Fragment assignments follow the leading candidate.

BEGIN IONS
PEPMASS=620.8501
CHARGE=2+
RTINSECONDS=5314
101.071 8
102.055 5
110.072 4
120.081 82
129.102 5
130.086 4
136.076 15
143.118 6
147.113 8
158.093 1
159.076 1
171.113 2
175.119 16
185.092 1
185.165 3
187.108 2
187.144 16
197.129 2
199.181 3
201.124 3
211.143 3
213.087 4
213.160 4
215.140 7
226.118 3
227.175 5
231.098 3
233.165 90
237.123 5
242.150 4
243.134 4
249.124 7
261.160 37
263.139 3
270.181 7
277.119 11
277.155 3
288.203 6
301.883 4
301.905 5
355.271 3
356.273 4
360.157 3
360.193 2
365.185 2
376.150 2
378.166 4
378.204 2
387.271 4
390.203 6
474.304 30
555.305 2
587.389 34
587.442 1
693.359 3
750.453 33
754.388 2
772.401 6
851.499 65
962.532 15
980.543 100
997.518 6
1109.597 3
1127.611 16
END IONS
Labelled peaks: 175.119 y1, 288.203 y2, 387.271 y3, 474.304 y4, 587.389 y5, 750.453 y6, 851.499 y7, 980.543 y8, 1127.611 y9, 261.160 b2, 390.203 b3, 158.093 y1-17, 962.532 y8-18, 1109.597 y9-18, 555.305 y9-18(2+), 233.165 a2, 185.165 int VL-28, 187.108 int SV, 201.124 int LS, 213.087 int ET-18, 213.160 int VL, 231.098 int ET, 249.124 int FE-28, 277.119 int FE, 277.155 int YL, 360.157 int FET-18, 360.193 int TYL-18, 378.166 int FET, 378.204 int TYL, 102.055 immonium E, 120.081 immonium F, 136.076 immonium Y
Peptide matches:
#1 LFETYLSVLR	99%
PTMs: none
Share of listed intensity explained: 81%
Bond coverage: 9 of 9
Protein match: Keratin, type II cytoskeletal 4 (KRT4, P19013)
Species: Homo sapiens
Neutral mass: 1239.686 Da
Residues the ladder does not order: none

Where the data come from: Sample organism: Homo sapiens. Sample details: material: saliva; clinical group: healthy; fraction: 3. Fragment ions were generated by HCD.